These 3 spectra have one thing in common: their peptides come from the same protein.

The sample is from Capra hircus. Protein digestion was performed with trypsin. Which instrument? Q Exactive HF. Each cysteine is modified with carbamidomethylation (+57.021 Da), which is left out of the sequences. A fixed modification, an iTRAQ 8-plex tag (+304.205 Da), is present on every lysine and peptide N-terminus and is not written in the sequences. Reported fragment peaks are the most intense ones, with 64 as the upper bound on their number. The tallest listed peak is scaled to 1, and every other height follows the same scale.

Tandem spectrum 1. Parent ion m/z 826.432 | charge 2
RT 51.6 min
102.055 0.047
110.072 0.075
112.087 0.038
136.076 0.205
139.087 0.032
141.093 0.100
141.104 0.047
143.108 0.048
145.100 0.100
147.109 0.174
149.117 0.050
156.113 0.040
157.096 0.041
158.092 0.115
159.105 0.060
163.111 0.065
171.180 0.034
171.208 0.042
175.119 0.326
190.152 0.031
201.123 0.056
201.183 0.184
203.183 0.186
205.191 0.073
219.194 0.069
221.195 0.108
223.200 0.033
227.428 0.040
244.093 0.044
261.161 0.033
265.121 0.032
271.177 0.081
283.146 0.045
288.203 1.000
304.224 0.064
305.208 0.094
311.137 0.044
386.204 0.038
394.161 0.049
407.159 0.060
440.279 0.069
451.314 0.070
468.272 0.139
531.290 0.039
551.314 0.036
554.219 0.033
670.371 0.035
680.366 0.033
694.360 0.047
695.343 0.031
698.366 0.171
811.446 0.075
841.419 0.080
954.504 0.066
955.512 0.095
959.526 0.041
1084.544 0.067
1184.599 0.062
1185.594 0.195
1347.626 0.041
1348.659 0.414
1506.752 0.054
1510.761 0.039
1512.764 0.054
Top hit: YTEIFYQDLR 0.99
Ions assigned:
| m/z | ion |
|---|---|
| 102.06 | immonium E |
| 112.09 | immonium R-NH3 |
| 136.08 | immonium Y |
| 158.09 | y1-NH3 |
| 175.12 | y1 |
| 244.09 | internal-QD |
| 261.16 | internal-IF |
| 271.18 | y2-NH3 |
| 283.15 | internal-FY-CO |
| 288.20 | y2 |
| 311.14 | internal-FY |
| 386.20 | y3-NH3 |
| 407.16 | internal-YQD |
| 440.28 | a1 |
| 468.27 | b1 |
| 531.29 | y4 |
| 551.31 | b2-H2O |
| 670.37 | a3 |
| 694.36 | y5 |
| 698.37 | b3 |
| 811.45 | b4 |
| 841.42 | y6 |
| 954.50 | y7 |
| 1184.60 | y9 |
| 1347.63 | b8-NH3 |

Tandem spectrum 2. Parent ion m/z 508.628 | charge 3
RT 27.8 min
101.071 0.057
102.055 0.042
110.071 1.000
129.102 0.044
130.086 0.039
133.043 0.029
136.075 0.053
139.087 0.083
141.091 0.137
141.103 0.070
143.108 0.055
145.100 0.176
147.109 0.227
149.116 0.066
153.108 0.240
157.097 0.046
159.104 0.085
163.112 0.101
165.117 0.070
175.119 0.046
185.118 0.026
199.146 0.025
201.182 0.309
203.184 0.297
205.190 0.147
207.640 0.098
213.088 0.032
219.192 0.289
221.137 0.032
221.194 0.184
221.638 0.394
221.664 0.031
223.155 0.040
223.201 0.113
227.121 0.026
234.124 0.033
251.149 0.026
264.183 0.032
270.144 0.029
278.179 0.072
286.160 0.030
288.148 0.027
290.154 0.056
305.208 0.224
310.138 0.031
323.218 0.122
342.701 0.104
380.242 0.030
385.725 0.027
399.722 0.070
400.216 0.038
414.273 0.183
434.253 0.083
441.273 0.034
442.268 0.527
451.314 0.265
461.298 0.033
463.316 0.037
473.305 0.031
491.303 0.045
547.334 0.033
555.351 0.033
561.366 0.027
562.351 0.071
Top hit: HIENFQK 0.85
Ions assigned:
| m/z | ion |
|---|---|
| 101.07 | immonium Q |
| 102.06 | immonium E |
| 110.07 | immonium H |
| 221.64 | b1(2+) |
| 278.18 | b2(2+) |
| 305.21 | intact tag |
| 342.70 | b3(2+) |
| 399.72 | b4(2+) |
| 414.27 | a1 |
| 442.27 | b1 |
| 451.31 | y1 |
| 555.35 | b2 |
| 561.37 | y2-H2O |
| 562.35 | y2-NH3 |

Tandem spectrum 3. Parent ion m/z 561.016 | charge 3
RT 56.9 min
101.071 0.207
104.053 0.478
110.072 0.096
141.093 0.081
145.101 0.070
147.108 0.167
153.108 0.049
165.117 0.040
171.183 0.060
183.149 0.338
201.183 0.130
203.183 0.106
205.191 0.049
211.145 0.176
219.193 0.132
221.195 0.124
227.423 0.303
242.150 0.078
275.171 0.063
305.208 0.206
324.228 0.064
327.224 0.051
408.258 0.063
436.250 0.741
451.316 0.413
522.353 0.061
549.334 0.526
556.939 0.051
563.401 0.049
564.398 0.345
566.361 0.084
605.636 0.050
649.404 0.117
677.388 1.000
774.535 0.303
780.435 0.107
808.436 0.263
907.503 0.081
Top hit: MLQMVPLLK 0.99
Ions assigned:
| m/z | ion |
|---|---|
| 101.07 | immonium Q |
| 104.05 | immonium M |
| 183.15 | internal-PL-CO |
| 211.15 | internal-PL |
| 242.15 | internal-LQ |
| 324.23 | internal-PLL |
| 408.26 | a1 |
| 436.25 | b1 |
| 451.32 | y1 |
| 549.33 | b2 |
| 564.40 | y2 |
| 649.40 | a3 |
| 677.39 | b3 |
| 774.54 | y4 |
| 780.44 | a4 |
| 808.44 | b4 |
| 907.50 | b5 |

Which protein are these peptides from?
Cholesterol side-chain cleavage enzyme, mitochondrial (CYP11A1, P79153).

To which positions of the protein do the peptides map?
HIENFQK (78-84), YTEIFYQDLR (280-289), MLQMVPLLK (369-377).

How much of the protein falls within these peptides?
5% of the protein: 26 of 520 residues.